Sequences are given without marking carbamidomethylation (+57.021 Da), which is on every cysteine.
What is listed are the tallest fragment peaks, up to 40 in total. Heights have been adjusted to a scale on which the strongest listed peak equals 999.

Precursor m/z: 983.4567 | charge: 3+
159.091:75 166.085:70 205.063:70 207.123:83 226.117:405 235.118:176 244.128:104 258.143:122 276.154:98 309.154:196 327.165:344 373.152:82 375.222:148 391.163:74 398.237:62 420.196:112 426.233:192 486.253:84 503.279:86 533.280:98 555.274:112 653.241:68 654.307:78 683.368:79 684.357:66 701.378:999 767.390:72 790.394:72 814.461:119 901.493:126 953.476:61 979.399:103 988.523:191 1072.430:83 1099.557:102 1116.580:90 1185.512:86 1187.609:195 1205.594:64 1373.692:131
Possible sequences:
* GSVM[Oxidation]GCSNPHPHGQIWAQSSLPTQVEK | near certain
PTMs: oxidation on M4
Elemental formula: C125H194N38O41S2
Calculated monoisotopic mass: 2947.3705 Da
Explained intensity: 85%
Bond coverage: 12 of 26
Source protein: Galactose-1-phosphate uridylyltransferase (Fjoh_1113, A5FKW9)
Observed mass: 2947.348 Da
Ion assignments:
159.09 → Imm-W
205.06 → internal M[Oxidation]G
207.12 → internal PH-28
226.12 → b3-18
235.12 → internal PH
244.13 → b3
258.14 → y2-18
276.15 → y2
327.17 → b4-64
373.15 → b4-18
375.22 → y3
391.16 → b4
420.20 → internal PHGQ
426.23 → internal PTQV
486.25 → y4-17
503.28 → y4
533.28 → internal PHGQI
555.27 → internal PTQVE
654.31 → internal PHPHGQ
683.37 → y6-18
684.36 → y6-17
701.38 → y6
814.46 → y7
901.49 → y8
979.40 → b10-64
988.52 → y9
1099.56 → y10-17
1116.58 → y10
1187.61 → y11
1373.69 → y12

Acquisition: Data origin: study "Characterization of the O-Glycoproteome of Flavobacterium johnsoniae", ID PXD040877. The sample derives from Flavobacterium johnsoniae UW101. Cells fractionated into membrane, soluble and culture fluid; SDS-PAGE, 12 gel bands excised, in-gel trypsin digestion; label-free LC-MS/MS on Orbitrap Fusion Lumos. Conditions of this sample: strain: UW101; material: soluble fraction; extract: SDS-PAGE gel bands, trypsin digest. Protein cleavage by trypsin. The measurements were made on Orbitrap Fusion Lumos.